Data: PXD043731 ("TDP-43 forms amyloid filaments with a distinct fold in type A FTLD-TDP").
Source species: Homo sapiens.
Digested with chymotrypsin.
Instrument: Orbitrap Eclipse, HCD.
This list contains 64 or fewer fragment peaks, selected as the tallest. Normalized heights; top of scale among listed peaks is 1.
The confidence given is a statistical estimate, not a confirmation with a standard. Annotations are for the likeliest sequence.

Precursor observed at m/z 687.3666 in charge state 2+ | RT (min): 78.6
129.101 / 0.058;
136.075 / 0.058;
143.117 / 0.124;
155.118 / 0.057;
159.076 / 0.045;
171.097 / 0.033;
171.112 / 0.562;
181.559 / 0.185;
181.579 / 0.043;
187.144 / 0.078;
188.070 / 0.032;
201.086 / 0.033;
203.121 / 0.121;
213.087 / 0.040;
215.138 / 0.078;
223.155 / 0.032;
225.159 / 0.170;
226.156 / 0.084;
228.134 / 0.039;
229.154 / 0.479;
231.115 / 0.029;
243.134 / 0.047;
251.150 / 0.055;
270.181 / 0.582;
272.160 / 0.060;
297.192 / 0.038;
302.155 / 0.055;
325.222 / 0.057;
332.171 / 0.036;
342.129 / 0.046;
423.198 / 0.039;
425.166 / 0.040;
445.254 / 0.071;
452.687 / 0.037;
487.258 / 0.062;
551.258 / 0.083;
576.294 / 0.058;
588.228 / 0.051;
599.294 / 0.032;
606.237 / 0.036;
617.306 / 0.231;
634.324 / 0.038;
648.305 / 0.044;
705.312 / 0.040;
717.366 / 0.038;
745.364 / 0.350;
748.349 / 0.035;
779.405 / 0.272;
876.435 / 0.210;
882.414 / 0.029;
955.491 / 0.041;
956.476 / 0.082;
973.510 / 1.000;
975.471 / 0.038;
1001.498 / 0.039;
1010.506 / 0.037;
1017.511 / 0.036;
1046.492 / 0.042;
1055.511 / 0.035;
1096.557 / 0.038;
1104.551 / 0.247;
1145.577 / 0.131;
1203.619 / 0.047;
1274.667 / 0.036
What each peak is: y9 = 973.510; b3 = 270.181; b2 = 171.112; y2 = 229.154; y7 = 779.405; y10 = 1104.551; int(PPHIGD) = 617.306; b11 = 1145.577; a2 = 143.117; int(VM-CO) = 203.121; y9-NH3 = 956.476; int(PPHI) = 445.254; y9²⁺ = 487.258; int(HI) = 251.150; int(AVM) = 302.155; y11 = 1203.619; int(PHIGDQ) = 648.305; y9-H2O = 955.491; int(HIGD) = 423.198; y12 = 1274.667; int(PPH) = 332.171; b10 = 1017.511; int(HI-CO) = 223.155; int(VM) = 231.115
Top candidate: VAVMPPHIGDQPL, 99%
Calculated monoisotopic mass: 1372.7173 Da
Cleavages seen: 7 of 12
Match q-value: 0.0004
Protein: Flavin reductase (NADPH) (BLVRB, P30043)
Position in protein: 147-159
Organism: Homo sapiens
Order not fixed by the main ion series: H7-D10, P12-L13